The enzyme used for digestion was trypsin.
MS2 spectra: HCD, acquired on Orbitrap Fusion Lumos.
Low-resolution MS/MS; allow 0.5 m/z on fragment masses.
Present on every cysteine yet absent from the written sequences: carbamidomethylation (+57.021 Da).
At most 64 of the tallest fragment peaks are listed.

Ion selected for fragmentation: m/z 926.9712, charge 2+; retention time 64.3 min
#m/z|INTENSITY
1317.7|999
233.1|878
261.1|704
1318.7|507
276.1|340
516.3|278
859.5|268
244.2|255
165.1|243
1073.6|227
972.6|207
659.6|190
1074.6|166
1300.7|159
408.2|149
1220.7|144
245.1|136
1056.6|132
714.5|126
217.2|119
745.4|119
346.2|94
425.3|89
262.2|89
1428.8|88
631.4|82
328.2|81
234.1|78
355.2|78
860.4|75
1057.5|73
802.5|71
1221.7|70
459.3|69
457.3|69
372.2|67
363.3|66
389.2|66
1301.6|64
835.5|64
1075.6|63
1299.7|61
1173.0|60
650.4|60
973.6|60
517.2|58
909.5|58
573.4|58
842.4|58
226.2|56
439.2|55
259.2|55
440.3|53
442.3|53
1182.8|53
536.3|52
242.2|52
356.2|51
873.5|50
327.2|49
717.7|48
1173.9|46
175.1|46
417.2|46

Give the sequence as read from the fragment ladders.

With a charge of 2+, the precursor at m/z 926.9712 amounts to 1851.928 Da as a neutral molecule.

We read the y series from the C-terminus, starting from water plus a proton (19.018):
y2 244.2: +225.2 = maybe K/Q + P; order not shown
y3 372.2: +128.0 = K/Q
y4 459.3: +87.1 = S
y5 516.3: +57.0 = G
y6 631.4: +115.1 = D
y7 745.4: +114.0 = N
y8 859.5: +114.1 = N
y9 972.6: +113.1 = L/I
y10 1073.6: +101.0 = T
y11 1220.7: +147.1 = F
y12 1317.7: +97.0 = P
Delta (MH+ - last y): 535.2 = a gap that this step does not resolve

We read the b series from the N-terminus, starting from a proton (1.007):
b2 261.1: +260.1 = maybe E + M, or F + L/I, or L/I + M(+15.99), or P + Y; order not shown
b3 408.2: +147.1 = F
b4 536.3: +128.1 = K/Q

Reading, N- to C-terminus: [260.1]F(K/Q)PFTLNNDGS(K/Q)[225.2] (unresolved stretches are given as masses). Any L could be I.

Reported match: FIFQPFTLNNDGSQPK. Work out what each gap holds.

The gap of 260.1 is FI, calculated 260.152.
The gap of 225.2 is PK, calculated 225.148.
Its calculated mass is 1851.916 Da, and the precursor gives 1851.928.

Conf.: near certain, 99%
Ions assigned: 244.2: y2 +PK, 372.2: y3 +Q, 459.3: y4 +S, 516.3: y5 +G, 631.4: y6 +D, 745.4: y7 +N, 859.5: y8 +N, 972.6: y9 +L, 1073.6: y10 +T, 1220.7: y11 +F, 1317.7: y12 +P, 659.6: y12^2, 261.1: b2 +FI, 408.2: b3 +F, 536.3: b4 +Q, 226.2: y2-H2O, 355.2: y3-NH3, 442.3: y4-NH3, 842.4: y8-NH3, 1056.6: y10-NH3, 1299.7: y12-H2O, 1300.7: y12-NH3, 650.4: y12-H2O^2, 1428.8: y13-NH3, 714.5: y13-H2O^2, 233.1: a2, 517.2: y5 iso1, 860.4: y8 iso1, 973.6: y9 iso1, 1057.5: y10-NH3 iso1, 1074.6: y10 iso1, 1221.7: y11 iso1, 1301.6: y12-NH3 iso1, 1318.7: y12 iso1